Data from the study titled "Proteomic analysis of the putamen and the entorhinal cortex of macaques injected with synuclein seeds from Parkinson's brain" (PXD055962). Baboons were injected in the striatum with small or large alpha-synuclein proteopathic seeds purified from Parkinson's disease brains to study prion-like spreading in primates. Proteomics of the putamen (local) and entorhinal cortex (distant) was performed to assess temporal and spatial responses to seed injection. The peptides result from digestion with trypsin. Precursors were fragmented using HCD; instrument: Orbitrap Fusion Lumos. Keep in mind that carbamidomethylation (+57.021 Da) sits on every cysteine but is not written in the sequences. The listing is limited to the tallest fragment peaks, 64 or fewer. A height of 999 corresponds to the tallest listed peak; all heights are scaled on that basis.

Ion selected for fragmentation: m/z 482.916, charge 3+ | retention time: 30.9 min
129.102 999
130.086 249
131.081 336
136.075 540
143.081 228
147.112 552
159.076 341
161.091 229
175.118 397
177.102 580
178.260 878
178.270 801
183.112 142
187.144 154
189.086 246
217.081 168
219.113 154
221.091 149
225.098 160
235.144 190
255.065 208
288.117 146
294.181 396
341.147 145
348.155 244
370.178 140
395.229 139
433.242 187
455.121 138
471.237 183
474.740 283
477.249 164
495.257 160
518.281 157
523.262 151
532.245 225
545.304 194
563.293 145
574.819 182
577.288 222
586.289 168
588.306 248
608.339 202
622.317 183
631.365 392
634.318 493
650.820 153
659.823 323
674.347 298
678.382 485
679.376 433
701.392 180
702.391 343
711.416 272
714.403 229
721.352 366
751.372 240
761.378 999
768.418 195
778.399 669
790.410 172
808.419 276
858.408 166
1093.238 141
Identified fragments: 129.102 = y1-H2O, 130.086 = y1-NH3, 147.112 = y1, 294.181 = y2, 577.288 = b10^2+, 586.289 = y10^2+, 634.318 = y5, 650.820 = b11^2+, 659.823 = y11^2+, 721.352 = y6, 858.408 = y7
Proposed peptide: KFAELHSPNEFK
Est. probability: 99%
Mods: none; Monoisotopic mass: 1445.7303 Da; Cleavages seen: 7 of 11; Protein match: Cytosolic non-specific dipeptidase (CNDP1, A0A096N137); Position in protein: 364-375